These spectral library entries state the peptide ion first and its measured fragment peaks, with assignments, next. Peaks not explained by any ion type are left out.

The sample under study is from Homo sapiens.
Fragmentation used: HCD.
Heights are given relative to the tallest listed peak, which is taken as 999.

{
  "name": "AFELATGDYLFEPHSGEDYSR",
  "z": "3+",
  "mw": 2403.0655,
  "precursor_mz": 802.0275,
  "data": [[102.055, 71, "Imm-E"], [110.071, 93, "Imm-H"], [112.087, 59, "Imm-R-NH3"], [120.081, 657, "Imm-F"], [136.075, 274, "Imm-Y"], [175.119, 167, "y1"], [191.117, 724, "a2"], [215.138, 116, "internal-EL-CO"], [219.112, 728, "b2"], [233.163, 41, "internal-LF-CO"], [243.133, 75, "internal-EL"], [249.120, 65, "internal-FE-CO"], [261.158, 72, "internal-LF"], [274.102, 73, "internal-TGD"], [277.117, 179, "internal-FE"], [336.118, 115, "internal-GDY"], [348.155, 527, "b3"], [390.199, 84, "internal-FEL"], [425.215, 174, "y3"], [449.204, 66, "internal-GDYL"], [461.241, 120, "b4"], [487.255, 62, "internal-LFEP"], [515.221, 82, "y9-H2O++"], [524.227, 243, "y9++"], [540.242, 68, "y4"], [579.743, 76, "y10-H2O++"], [662.273, 139, "y11++"], [718.818, 103, "y12++"], [726.304, 130, "y6"], [800.359, 191, "y13++"], [813.327, 187, "y7"], [886.373, 223, "y15++"], [936.905, 255, "y16++"], [950.382, 39, "y8"], [963.411, 88, "y17-H2O++"], [972.422, 258, "y17++"], [1029.453, 173, "y9-H2O"], [1047.444, 999, "y9"], [1176.482, 201, "y10"], [1323.556, 163, "y11"]]
}
Estimated probability: 0.99

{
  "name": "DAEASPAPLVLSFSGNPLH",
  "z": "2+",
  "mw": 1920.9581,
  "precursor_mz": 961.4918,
  "data": [[110.072, 95, "Imm-H"], [141.103, 65, "internal-PA-CO"], [156.077, 299, "y1"], [159.077, 324, "a2"], [169.098, 120, "internal-PA"], [183.150, 115, "internal-PL-CO"], [187.072, 535, "b2"], [201.088, 306, "internal-AE"], [211.145, 196, "internal-PL"], [256.130, 135, "internal-ASP"], [272.125, 111, "internal-AEA"], [288.120, 106, "a3"], [298.104, 69, "b3-H2O"], [310.213, 257, "internal-PLV"], [316.115, 731, "b3"], [327.167, 71, "internal-ASPA"], [366.215, 334, "y3"], [369.141, 88, "b4-H2O"], [379.235, 169, "internal-PAPL"], [387.152, 477, "b4"], [423.300, 107, "internal-PLVL"], [446.190, 60, "a5"], [456.171, 214, "b5-H2O"], [474.184, 377, "b5"], [478.304, 162, "internal-PAPLV"], [537.276, 141, "y5"], [553.225, 87, "b6-H2O"], [571.232, 65, "b6"], [591.388, 118, "internal-PAPLVL"], [640.855, 286, "y12++"], [642.272, 120, "b7"], [724.900, 119, "y14++"], [768.424, 97, "y15++"], [771.381, 237, "y7"], [858.412, 567, "y8"], [971.497, 606, "y9"], [1070.565, 271, "y10"], [1183.655, 67, "y11"], [1280.704, 874, "y12"], [1351.742, 111, "y13"], [1431.775, 73, "y14-NH3"], [1448.794, 999, "y14"], [1535.828, 185, "y15"]]
}
Estimated probability: 0.99